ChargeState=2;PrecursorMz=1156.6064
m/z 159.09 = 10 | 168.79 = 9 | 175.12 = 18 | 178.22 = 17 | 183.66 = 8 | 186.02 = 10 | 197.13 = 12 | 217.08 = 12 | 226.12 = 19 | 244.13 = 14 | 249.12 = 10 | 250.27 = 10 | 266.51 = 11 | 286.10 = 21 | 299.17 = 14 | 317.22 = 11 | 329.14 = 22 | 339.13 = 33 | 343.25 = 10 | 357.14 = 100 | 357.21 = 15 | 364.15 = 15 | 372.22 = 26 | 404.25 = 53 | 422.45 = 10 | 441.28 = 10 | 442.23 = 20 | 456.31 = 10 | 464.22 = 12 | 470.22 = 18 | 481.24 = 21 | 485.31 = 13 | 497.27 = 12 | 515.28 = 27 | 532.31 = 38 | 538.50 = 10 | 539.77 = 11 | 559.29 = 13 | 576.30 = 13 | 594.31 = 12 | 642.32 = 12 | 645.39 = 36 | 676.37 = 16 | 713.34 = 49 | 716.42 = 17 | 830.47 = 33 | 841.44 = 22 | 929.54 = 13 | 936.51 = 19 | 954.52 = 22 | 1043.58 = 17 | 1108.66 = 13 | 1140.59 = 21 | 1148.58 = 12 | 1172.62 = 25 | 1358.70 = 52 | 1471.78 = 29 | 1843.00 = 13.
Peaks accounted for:
| m/z | ion |
|---|---|
| 317.22 | y3 +GLK |
| 404.25 | y4 +S |
| 532.31 | y5 +Q |
| 645.39 | y6 +L |
| 716.42 | y7 +A |
| 830.47 | y8 +N |
| 929.54 | y9 +V |
| 1043.58 | y10 +N |
| 1172.62 | y11 +E |
| 1358.70 | y12 +W |
| 1471.78 | y13 +L |
| 1843.00 | y16 +KDK |
| 286.10 | b3 +(-17.03)-QSS |
| 357.14 | b4 +A |
| 470.22 | b5 +I |
| 713.34 | b7 +KD |
| 841.44 | b8 +K |
| 954.52 | b9 +L |
| 1140.59 | b10 +W |
| 515.28 | y5-NH3 |
| 339.13 | b4-H2O |
| 936.51 | b9-H2O |
| 329.14 | a4 |
| 442.23 | a5 |
| 244.13 | int KD |
| 299.17 | int NAL |
| 357.21 | int IKD |
| 372.22 | int KDK |
| 159.09 | W immonium |
Best candidate: (-17.03)-QSSAIKDKLWENVNALQSGLK (almost certain)
Mods: cyclisation to pyroglutamate on the N-terminus
Chemical formula: C102H166N28O33
Mass error: -8.2 ppm
Share of listed intensity explained: 69%
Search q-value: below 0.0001
From protein: 8-amino-7-oxononanoate synthase (Fjoh_2419, A5FH75)
Protein positions: 300-320
Taxon: Flavobacterium johnsoniae
Neutral mass: 2311.198 Da
Order not shown by the fragments: Q1-S3, K6-D7, G19-K21

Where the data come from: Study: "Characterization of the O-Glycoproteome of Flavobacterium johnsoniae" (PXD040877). This sample is of Flavobacterium johnsoniae UW101 origin. The study characterises the O-glycoproteome of the gliding Bacteroidota bacterium Flavobacterium johnsoniae, identifying glycosylation sites and the major glycan structure. Cells were fractionated into membrane (cell envelope), soluble and culture fluid fractions. Each fraction was separated by SDS-PAGE into 12 bands and analysed. Conditions of this sample: strain: UW101; material: soluble fraction; extract: SDS-PAGE gel bands, trypsin digest. Enzyme: trypsin. The experiment used Orbitrap Fusion Lumos as its mass spectrometer.